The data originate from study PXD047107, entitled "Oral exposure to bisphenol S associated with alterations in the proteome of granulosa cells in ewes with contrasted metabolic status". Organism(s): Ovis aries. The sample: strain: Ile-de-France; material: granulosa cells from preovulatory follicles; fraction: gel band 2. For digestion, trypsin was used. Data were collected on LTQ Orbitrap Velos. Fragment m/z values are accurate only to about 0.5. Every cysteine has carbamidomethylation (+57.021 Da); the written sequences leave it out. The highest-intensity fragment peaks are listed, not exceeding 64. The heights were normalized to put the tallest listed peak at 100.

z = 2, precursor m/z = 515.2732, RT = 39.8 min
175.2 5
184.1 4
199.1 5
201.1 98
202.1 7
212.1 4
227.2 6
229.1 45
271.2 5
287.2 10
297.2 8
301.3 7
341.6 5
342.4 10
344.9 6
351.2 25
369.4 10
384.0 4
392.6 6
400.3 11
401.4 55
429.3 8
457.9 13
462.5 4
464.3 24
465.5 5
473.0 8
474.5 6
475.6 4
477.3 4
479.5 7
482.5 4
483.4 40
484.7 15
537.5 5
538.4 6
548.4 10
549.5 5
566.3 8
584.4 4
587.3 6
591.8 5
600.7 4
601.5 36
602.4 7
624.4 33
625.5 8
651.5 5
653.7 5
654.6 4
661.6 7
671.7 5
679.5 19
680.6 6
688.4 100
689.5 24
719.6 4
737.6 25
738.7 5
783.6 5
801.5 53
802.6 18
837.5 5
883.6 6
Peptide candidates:
1. DILSHLGM(ox)K - confident, 99%
Modified residues: oxidation on M8
Molecular formula: C44H76N12O14S
Error: -0.6 ppm
Matched intensity: 54%
Taxon: Ovis aries
Order not shown by the fragments: G7-M8
Peaks accounted for:
- y3, 351.2
- y4, 464.3
- y5, 601.5
- y5 2+, 301.3
- y6, 688.4
- y7, 801.5
- y7 2+, 401.4
- y8 2+, 457.9
- b2, 229.1
- b3, 342.4
- b4, 429.3
- b5, 566.3
- b6, 679.5
- b8, 883.6
- y5-NH3, 584.4
- b5-H2O, 548.4
- a5, 538.4
- a6, 651.5
- y5 isotope, 602.4
- b6 isotope, 680.6
- y6 isotope, 689.5
- y7 isotope, 802.6